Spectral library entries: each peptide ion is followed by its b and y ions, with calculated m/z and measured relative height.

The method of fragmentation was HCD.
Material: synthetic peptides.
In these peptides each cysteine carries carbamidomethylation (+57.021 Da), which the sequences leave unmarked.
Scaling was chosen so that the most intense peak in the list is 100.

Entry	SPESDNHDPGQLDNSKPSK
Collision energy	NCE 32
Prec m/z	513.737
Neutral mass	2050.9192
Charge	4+
# peak_mz	RA	assignment
585.809	100	y11^2+
331.198	71	y3
775.394	39	y7
185.092	37	b2
441.665	28	b8^2+
660.367	28	y6
888.479	21	y8
546.325	18	y5
390.875	17	y11^3+
330.687	14	y6^2+
580.271	14	y16^3+
314.135	12	b3
582.731	12	b11^2+
623.285	12	y17^3+
643.323	12	y12^2+
147.113	11	y1
234.145	10	y2
537.283	10	y10^2+
655.636	10	y18^3+
444.743	9	y8^2+
459.293	9	y4
384.151	8	b7^2+
518.702	8	b10^2+
882.322	8	b8
388.201	7	y7^2+
512.918	7	y14^3+
516.194	6	b5
630.237	5	b6
1073.559	5	y10
273.666	4	y5^2+
869.903	4	y16^2+
474.904	3	y13^3+
508.772	3	y9^2+
696.787	3	b13^2+
1170.611	3	y11
551.261	2	y15^3+
711.852	2	y13^2+
753.808	2	b14^2+
767.295	2	b7
826.387	2	y15^2+
861.372	2	b16^2+
934.424	2	y17^2+
1016.537	2	y9
1036.397	2	b10
1164.455	2	b11
401.167	1	b4
639.273	1	b12^2+
END

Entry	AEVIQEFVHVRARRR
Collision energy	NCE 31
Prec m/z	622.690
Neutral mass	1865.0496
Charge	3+
# peak_mz	RA	assignment
201.087	100	b2
727.416	87	y11^2+
300.155	72	b3
783.958	66	y12^2+
175.119	52	y1
663.387	38	y10^2+
833.492	29	y13^2+
598.865	27	y9^2+
846.476	18	b14^2+
413.239	8	b4
475.797	6	y7^2+
525.331	5	y8^2+
670.341	3	b6
898.014	3	y14^2+
279.683	2	y4^2+
331.220	2	y2
407.268	1	y6^2+
END

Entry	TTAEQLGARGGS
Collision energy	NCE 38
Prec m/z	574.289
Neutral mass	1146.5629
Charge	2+
# peak_mz	RA	assignment
504.252	100	y6
617.337	64	y7
945.475	54	y10
745.395	48	y8
874.438	34	y9
203.103	27	b2
447.231	11	y5
376.194	9	y4
274.140	7	b3
403.182	7	b4
106.050	3	y1
1046.522	3	y11
531.241	2	b5
END

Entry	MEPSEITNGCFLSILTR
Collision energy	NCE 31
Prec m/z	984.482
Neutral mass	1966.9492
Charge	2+
# peak_mz	RA	assignment
1281.662	100	y11
854.440	56	y15^2+
1180.614	54	y10
1066.571	48	y9
589.367	33	y5
389.251	29	y3
1394.746	25	y12
261.090	20	b2
849.519	19	y7
1009.550	19	y8
702.451	18	y6
276.167	16	y2
175.119	13	y1
502.335	13	y4
574.218	9	b5
687.302	6	b6
1523.789	6	y13
1707.873	3	y15
445.175	2	b4
1610.821	2	y14
END

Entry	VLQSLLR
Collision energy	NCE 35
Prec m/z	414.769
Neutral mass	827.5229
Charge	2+
# peak_mz	RA	assignment
616.378	100	y5
488.319	50	y4
729.462	27	y6
175.119	26	y1
213.160	13	b2
288.203	9	y2
401.287	7	y3
END

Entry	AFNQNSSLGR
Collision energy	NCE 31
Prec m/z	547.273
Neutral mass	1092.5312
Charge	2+
# peak_mz	RA	assignment
875.433	100	y8
633.331	81	y6
761.390	55	y7
519.289	50	y5
219.113	33	b2
232.140	32	y2
432.257	18	y4
345.224	16	y3
438.220	12	y8^2+
333.156	11	b3
175.119	8	y1
511.754	5	y9^2+
461.214	4	b4
END

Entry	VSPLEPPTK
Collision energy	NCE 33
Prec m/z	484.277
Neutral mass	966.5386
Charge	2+
# peak_mz	RA	assignment
442.266	100	y4
391.226	79	y7^2+
147.113	39	y1
781.445	30	y7
684.393	29	y6
571.309	24	y5
187.108	17	b2
345.213	10	y3
868.477	7	y8
434.742	5	y8^2+
248.160	3	y2
END